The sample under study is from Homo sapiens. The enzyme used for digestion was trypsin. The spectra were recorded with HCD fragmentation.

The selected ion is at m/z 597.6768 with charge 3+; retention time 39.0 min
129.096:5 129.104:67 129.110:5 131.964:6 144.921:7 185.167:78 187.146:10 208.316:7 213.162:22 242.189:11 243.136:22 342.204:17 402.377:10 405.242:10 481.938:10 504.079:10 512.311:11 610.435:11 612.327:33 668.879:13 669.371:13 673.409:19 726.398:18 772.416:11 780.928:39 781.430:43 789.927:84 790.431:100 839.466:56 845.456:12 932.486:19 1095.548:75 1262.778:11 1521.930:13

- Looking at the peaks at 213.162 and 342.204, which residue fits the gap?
  It works out to 129.042, which fits glutamate (E) (residue mass 129.043).

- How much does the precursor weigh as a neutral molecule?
  In daltons, 1790.009, from (m/z − 1.00728) × 3.

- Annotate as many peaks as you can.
  129.104 (y1-H2O), 185.167 (a2), 213.162 (b2), 242.189 (int LK), 243.136 (int EL), 342.204 (b3), 612.327 (y10++), 668.879 (y11++), 673.409 (y5), 780.928 (y13-H2O++), 781.430 (y13-NH3++), 789.927 (y13++), 790.431 (y13++ isotope), 839.466 (y14++), 845.456 (y7), 932.486 (y8), 1095.548 (y9)

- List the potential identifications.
  IVELLKYSGDQLERK (99%)

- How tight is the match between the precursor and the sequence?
  Calculated m/z 597.6719 implies an error of +8.2 ppm.